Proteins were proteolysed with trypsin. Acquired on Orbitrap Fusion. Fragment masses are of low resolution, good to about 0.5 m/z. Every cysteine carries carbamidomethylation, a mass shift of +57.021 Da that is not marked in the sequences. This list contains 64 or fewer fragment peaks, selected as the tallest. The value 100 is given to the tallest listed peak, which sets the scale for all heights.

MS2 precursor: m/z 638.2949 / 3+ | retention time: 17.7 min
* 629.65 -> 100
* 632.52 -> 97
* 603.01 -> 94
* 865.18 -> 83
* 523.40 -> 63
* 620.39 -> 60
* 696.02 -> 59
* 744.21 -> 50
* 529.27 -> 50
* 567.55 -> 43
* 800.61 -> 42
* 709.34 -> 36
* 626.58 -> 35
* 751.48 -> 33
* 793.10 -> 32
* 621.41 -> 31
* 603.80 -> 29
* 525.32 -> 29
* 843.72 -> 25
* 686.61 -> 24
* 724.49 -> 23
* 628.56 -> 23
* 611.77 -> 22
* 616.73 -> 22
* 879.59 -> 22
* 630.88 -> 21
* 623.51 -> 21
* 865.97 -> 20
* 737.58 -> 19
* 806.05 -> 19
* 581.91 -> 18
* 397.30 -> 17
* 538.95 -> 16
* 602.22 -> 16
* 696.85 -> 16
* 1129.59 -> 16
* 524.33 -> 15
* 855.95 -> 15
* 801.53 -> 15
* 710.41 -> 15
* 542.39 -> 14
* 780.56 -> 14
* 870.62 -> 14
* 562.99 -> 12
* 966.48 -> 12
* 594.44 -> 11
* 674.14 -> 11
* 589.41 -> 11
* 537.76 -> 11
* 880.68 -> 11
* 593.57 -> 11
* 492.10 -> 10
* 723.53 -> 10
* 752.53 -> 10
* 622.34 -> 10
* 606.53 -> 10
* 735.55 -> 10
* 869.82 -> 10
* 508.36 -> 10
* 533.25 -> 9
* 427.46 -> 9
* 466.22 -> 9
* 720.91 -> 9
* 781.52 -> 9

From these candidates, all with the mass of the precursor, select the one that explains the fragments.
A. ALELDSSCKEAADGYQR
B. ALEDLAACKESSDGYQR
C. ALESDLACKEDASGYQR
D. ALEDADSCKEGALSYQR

Pick A, ALELDSSCKEAADGYQR. Matched b and y ions stand at 17 for A, 11 for B, 10 for C and 9 for D.

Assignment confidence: 99%
Peak annotations:
427.46,b4
466.22,y3
523.40,y4
542.39,b5
567.55,b10++
603.01,b11++
629.65,b6 or b12-H2O++
632.52,prec-H2O+++
686.61,y12++
696.02,b13++
709.34,y6
710.41,y6 13C
724.49,b14++
744.21,y13++
780.56,y7
781.52,y7 13C
800.61,y14++
806.05,b15++
865.18,y15++